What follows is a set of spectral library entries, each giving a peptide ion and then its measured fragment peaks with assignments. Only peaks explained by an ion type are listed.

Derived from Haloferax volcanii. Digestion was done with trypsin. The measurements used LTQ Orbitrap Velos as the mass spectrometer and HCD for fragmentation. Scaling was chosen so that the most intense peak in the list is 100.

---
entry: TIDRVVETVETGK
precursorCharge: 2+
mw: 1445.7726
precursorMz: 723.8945
x: [102.055,129.103,130.087,147.113,173.129,186.125,187.108,187.145,201.123,203.104,204.135,213.088,215.140,229.120,231.098,287.174,305.183,312.156,330.168,407.229,416.215,434.226,448.748,457.751,469.243,484.285,486.269,533.292,557.346,559.317,568.311,585.338,634.344,656.412,667.381,684.407,714.897,715.382,763.391,785.453,796.427,813.450,862.454,886.501,896.486,914.498,985.572,1013.568,1114.616,1142.611,1215.663,1225.646,1232.643,1243.655,1272.688,1300.676]
RelativeIntensity: [18,80,43,59,7,31,7,49,5,5,100,9,13,6,3,6,85,5,7,9,25,25,7,5,12,6,16,6,4,6,11,11,7,14,4,24,7,5,5,15,4,65,5,25,37,82,56,41,68,64,32,5,4,8,11,9]
assignment: ["Imm-E","y1-H2O","y1-NH3","y1","int TV-CO","y2-H2O","y2-NH3","a2","int TV","int ET-CO","y2","int ET-H2O","b2","int ID","int ET","y3-H2O","y3","b3-H2O","b3","b7^2","y4-H2O","y4","b8-H2O^2","b8^2","b4-NH3","int IDRV","b4","y5","a5","y10^2","b5-NH3","b5","y6","a6","b6-NH3","b6","p-H2O^2","p-NH3^2","y7","a7","b7-NH3","b7","y8","a8","b8-H2O","b8","a9","b9","a10","b10","a11","b11-H2O","y11","b11","a12","b12"]
Reliability: very high

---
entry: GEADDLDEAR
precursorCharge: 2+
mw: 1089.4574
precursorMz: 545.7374
x: [159.077,175.119,187.072,246.154,375.201,490.237,718.348,833.382,904.404]
RelativeIntensity: [100,97,76,36,51,41,50,37,61]
assignment: ["a2","y1","b2","y2","y3","y4","y6","y7","y8"]
Reliability: very high

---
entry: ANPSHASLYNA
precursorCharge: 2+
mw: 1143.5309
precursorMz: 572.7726
x: [110.072,136.076,158.092,169.061,186.088,187.072,204.099,209.104,278.112,296.138,322.153,393.189,480.220,507.233,578.274,593.305,647.293,665.305,760.378,778.386]
RelativeIntensity: [17,100,8,24,21,17,20,7,7,6,10,15,19,7,11,8,12,18,16,15]
assignment: ["Imm-H","Imm-Y","a2","b2-NH3","b2","y2-NH3","y2","int HA","int YN","int SHA","int PSH","int PSHA","int PSHAS","b5","b6","int PSHASL","b7-H2O","b7","b8-H2O","b8"]
Reliability: very high